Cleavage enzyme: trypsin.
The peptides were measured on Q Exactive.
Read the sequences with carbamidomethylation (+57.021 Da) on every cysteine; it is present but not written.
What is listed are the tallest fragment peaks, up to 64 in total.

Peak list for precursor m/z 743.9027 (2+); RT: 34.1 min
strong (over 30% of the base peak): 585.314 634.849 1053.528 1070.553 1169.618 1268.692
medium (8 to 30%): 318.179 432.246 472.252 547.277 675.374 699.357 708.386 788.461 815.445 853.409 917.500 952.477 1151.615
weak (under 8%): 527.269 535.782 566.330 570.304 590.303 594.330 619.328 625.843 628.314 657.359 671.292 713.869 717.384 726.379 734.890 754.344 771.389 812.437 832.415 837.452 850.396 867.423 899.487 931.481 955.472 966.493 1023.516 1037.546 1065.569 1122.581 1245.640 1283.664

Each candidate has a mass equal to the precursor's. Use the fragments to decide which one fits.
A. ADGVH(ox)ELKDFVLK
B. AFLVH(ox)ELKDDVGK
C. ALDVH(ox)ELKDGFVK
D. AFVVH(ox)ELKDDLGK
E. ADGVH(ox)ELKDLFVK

D. Matching b and y ions: 1 for A, 4 for B, 3 for C, 17 for D and 1 for E.

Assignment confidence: strong
Interpreted peaks:
b3 318.18
y4 432.25
y9-NH3^2+ 527.27
y9^2+ 535.78
y5 547.28
b5 570.30
y10^2+ 585.31
y11-H2O^2+ 625.84
y11^2+ 634.85
y6-H2O 657.36
y6 675.37
b6 699.36
y12^2+ 708.39
prec-H2O^2+ 734.89
y7 788.46
b7 812.44
y8-H2O 899.49
y8 917.50
b9-H2O 1037.55
y9-NH3 1053.53
y9 1070.55
y10-H2O 1151.62
y10 1169.62
y11 1268.69
b11 1283.66